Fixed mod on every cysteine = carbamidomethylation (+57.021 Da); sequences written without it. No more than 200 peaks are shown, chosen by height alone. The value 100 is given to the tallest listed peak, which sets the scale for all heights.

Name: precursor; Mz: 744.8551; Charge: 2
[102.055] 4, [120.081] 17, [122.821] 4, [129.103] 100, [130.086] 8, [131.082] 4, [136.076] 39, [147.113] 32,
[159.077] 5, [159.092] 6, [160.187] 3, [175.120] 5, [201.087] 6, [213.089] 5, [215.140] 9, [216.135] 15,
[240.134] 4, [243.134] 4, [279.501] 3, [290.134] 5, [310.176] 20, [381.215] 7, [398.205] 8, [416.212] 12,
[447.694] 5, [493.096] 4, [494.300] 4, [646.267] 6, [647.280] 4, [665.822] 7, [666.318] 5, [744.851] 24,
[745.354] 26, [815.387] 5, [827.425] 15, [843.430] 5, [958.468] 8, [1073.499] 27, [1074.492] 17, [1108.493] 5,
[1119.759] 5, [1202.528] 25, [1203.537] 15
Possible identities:
1. ASKEN(+0.98)DWYLAYK, almost certain
Molecular formula: C69H97N15O22; Monoisotopic mass: 1487.6933 Da; Explained intensity: 78%; Bonds covered: 9 of 11; Protein match: DNA mismatch repair protein Msh2 (MSH2, P43246); Residues: 111-122
Fragment ions: imm(E) = 102.06, y1-H2O = 129.10, y1-NH3 = 130.09, a2 = 131.08, imm(Y) = 136.08, y1 = 147.11, b2 = 159.08, imm(W) = 159.09, SK internal = 216.14, y2 = 310.18, y3 = 381.22, b4-H2O = 398.21, b4 = 416.21, y4 = 494.30, b6 = 646.27, y10 2+ = 665.82, y10 2+ M+1 = 666.32, precursor 2+ = 744.85, precursor 2+ M+1 = 745.35, y6 = 843.43, y7 = 958.47, y8 = 1073.50, b9 = 1108.49, y9 = 1202.53, y9 M+1 = 1203.54

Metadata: The analysed material came from Homo sapiens. Protein cleavage by trypsin. Ion dissociation was performed by HCD.